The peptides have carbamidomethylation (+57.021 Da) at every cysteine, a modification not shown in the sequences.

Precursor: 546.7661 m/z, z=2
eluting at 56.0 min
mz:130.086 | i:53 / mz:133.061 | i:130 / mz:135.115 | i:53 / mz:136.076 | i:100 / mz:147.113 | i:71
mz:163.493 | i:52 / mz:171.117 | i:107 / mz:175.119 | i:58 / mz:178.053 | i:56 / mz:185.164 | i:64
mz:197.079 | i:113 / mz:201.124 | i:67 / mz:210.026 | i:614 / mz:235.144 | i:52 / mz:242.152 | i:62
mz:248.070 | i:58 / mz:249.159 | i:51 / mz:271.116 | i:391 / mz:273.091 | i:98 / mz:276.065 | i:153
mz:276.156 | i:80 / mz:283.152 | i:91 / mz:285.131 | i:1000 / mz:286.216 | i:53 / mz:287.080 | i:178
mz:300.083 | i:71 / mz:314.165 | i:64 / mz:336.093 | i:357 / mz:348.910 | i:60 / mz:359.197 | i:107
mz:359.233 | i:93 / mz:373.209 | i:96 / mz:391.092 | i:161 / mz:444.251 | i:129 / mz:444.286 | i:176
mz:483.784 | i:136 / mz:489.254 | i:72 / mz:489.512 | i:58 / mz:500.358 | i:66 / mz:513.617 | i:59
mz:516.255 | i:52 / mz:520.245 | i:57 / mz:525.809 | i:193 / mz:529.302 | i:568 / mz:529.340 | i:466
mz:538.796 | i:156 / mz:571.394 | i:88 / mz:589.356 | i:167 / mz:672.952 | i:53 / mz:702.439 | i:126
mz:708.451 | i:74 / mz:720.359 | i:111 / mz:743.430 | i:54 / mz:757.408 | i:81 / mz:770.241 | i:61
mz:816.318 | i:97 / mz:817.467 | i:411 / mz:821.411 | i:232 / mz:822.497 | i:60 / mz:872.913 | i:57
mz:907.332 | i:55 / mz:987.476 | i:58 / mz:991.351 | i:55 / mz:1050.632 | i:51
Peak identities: y1-NH3 130.086, y1 147.113, a2 248.070, b2 276.065, y2 276.156, b3 391.092, y8²⁺ 489.254, y5 589.356, y6 702.439, y7 817.467
Interpretation: DCDLSLIEK, 0.99
Molecular formula: C45H77N11O18S
Theoretical neutral mass: 1091.5169 Da
Precursor mass error: +0.7 ppm
Cleavages seen: 6 of 8
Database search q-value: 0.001
Taxon: Dehalococcoides mccartyi
Order not shown by the fragments: S5-I7

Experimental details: This one is from Dehalococcoides mccartyi CBDB1. Urea lysis with freeze/thaw and sonication, DTT/IAA, trypsin digestion, C18 desalting; acetyl-lysine peptides enriched with PTMScan antibody beads; nanoLC C18 100 min gradient, Orbitrap Fusion or Q Exactive HF, HCD data-dependent acquisition. Experimental condition: strain: CBDB1; material: cells; medium: carbonate-buffered synthetic medium with acetate, hydrogen and 1,2,3-trichlorobenzene. The digesting enzyme was trypsin.